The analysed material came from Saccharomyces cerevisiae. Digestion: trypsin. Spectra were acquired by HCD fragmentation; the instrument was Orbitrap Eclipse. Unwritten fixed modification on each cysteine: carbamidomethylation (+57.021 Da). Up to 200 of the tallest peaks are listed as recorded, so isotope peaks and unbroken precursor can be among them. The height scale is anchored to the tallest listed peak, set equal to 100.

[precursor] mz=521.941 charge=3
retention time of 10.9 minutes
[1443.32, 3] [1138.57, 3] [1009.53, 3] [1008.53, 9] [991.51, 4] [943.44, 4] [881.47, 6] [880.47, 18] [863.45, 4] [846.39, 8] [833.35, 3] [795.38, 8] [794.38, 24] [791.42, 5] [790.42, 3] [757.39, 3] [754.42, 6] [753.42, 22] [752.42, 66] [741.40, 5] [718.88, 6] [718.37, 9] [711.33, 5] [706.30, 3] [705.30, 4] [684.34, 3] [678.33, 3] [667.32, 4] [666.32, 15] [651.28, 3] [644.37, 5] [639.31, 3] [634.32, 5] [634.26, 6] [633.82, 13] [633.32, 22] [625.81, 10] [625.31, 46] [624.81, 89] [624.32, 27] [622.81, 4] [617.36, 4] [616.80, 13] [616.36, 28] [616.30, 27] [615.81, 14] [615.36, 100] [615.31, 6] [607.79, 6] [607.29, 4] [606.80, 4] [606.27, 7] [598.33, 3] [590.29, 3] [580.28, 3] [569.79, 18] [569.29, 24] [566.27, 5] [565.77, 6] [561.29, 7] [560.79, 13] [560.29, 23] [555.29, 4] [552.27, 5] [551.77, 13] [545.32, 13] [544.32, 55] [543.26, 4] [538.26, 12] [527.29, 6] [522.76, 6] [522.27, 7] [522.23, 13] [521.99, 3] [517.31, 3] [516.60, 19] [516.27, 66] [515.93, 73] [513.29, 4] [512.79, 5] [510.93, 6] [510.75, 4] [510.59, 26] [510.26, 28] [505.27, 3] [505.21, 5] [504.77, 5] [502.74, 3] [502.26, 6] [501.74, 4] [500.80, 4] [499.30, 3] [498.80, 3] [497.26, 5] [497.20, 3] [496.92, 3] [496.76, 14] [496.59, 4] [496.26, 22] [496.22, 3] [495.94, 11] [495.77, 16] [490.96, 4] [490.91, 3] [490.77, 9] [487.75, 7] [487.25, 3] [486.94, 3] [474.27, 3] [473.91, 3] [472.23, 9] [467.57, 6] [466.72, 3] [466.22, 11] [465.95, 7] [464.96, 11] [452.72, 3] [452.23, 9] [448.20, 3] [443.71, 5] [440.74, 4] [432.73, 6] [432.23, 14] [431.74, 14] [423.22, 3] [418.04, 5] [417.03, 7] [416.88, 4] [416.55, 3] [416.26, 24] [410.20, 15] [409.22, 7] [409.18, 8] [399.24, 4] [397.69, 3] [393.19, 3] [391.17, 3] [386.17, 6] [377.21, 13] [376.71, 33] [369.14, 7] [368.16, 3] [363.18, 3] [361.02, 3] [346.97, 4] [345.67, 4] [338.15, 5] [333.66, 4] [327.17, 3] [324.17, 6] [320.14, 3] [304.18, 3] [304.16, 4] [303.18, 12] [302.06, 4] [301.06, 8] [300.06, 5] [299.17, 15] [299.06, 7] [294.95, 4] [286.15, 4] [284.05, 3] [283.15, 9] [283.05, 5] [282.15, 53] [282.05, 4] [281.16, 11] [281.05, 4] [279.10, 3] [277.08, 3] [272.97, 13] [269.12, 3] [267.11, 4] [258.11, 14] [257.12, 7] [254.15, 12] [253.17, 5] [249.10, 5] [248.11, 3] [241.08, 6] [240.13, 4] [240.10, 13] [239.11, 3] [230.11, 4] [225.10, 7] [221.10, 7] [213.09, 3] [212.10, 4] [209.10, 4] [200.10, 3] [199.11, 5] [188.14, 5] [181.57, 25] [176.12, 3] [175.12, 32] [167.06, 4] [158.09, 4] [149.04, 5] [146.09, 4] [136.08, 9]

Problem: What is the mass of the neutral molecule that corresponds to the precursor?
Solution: 1562.801 Da, from (m/z − 1.00728) × 3.

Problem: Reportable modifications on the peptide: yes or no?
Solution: Yes - acetylation on K2.

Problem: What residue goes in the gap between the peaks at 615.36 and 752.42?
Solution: It works out to 137.06, which fits histidine (H) (residue mass 137.06).

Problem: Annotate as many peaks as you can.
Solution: 158.09 is y1-NH3 | 175.12 is y1 | 176.12 is y1 13C | 200.10 is int AQ | 209.10 is int HA | 230.11 is int QE-CO | 240.10 is int QE-H2O | 257.12 is int QQ | 258.11 is int QE | 281.16 is b2-H2O | 282.15 is b2-NH3 | 283.15 is b2-NH3 13C | 286.15 is y2-NH3 | 299.17 is b2 | 303.18 is y2 | 304.18 is y2 13C | 333.66 is b5-H2O++ | 368.16 is int QEQ-H2O | 376.71 is y6++ | 377.21 is y6++ 13C | 386.17 is int QEQ | 397.69 is b6-H2O++ | 399.24 is a3 | 409.22 is b3-H2O | 410.20 is b3-NH3 | 416.26 is y3 | 432.23 is y7-NH3++ | 432.73 is y7-NH3++ 13C | 440.74 is y7++ | 466.22 is b7-H2O++ | 496.26 is y8-NH3++ | 496.76 is y8-NH3++ 13C | 501.74 is b8-H2O++ | 504.77 is y8++ | 505.27 is y8++ 13C | 515.93 is p-H2O+++ | 516.27 is p-H2O+++ 13C | 516.60 is p-H2O+++ 13C2 | 527.29 is y4-NH3 | 538.26 is b4-H2O | 544.32 is y4 | 545.32 is y4 13C | 560.29 is y9-H2O++ | 560.79 is y9-H2O++ 13C | 561.29 is y9-H2O++ 13C2 | 565.77 is b9-H2O++ | 566.27 is b9-H2O++ 13C | 569.29 is y9++ | 569.79 is y9++ 13C | 598.33 is y5-NH3 | 615.36 is y5 | 616.36 is y5 13C | 617.36 is y5 13C2 | 622.81 is b10-NH3++ | 624.32 is y10-H2O++ | 624.81 is y10-NH3++ | 625.31 is y10-NH3++ 13C | 625.81 is y10-NH3++ 13C2 | 633.32 is y10++ | 633.82 is y10++ 13C | 634.32 is y10++ 13C2 | 666.32 is b5-H2O | 684.34 is b5 | 718.37 is y11++ | 718.88 is y11++ 13C | 752.42 is y6 | 753.42 is y6 13C | 754.42 is y6 13C2 | 794.38 is b6-H2O | 795.38 is b6-H2O 13C | 863.45 is y7-NH3 | 880.47 is y7 | 881.47 is y7 13C | 991.51 is y8-NH3 | 1008.53 is y8 | 1009.53 is y8 13C

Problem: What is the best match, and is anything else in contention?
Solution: QK(+42.01)QEQQHAQLQR, 0.99

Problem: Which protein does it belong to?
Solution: Epsin-2 (ENT2, Q05785), residues 357 to 368.

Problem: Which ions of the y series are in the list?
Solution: y1, y2, y3, y4, y5, y6, y7, y8, y9, y10 and y11.

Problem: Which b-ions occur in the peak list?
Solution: b2 and b5.

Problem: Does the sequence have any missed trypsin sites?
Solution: Missed sites: 0.